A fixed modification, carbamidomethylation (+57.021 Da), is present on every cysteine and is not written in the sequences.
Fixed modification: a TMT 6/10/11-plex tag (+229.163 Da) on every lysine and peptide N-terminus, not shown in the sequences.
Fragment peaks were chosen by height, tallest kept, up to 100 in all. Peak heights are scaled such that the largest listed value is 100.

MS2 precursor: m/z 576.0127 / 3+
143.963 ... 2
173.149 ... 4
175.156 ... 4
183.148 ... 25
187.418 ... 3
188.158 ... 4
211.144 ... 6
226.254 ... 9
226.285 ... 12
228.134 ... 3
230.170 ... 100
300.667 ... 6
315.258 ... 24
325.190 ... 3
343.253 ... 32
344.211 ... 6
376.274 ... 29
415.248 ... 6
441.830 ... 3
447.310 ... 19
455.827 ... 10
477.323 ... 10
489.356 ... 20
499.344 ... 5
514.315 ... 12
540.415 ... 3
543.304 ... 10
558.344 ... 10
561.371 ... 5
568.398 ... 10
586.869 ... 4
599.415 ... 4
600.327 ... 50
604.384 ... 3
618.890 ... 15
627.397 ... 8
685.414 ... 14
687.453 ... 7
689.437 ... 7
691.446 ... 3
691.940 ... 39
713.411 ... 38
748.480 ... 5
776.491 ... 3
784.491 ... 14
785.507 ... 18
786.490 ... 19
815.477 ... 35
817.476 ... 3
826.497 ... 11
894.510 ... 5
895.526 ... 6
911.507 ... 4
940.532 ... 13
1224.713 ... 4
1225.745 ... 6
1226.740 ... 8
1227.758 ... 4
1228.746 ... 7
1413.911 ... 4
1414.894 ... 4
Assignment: NAQGIINPIEAK (99%)
Elemental formula: C71[13C]8H134N18[15N]2O22
Calculated mass: 1725.0191 Da
Share of listed intensity explained: 44%
Cleavages seen: 10 of 11
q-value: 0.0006
Peaks accounted for: 230.170 [tag ion] | 600.327 [b4] | 713.411 [b5] | 376.274 [y1] | 447.310 [y2] | 786.490 [y5] | 685.414 [a5] | 940.532 [b7] | 826.497 [b6] | 543.304 [b3] | 558.344 [y3-H2O] | 689.437 [y4] | 415.248 [b2] | 344.211 [b1]

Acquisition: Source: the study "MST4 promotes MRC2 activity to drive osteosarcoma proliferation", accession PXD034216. Organism: Homo sapiens. Sample conditions: strain: SaOS-2; material: osteosarcoma cells; tmt mix: MST4 overexpression and empty vector control, three replicates each. Cleavage enzyme: trypsin. The instrument in this experiment was Orbitrap Fusion; ions were fragmented by HCD.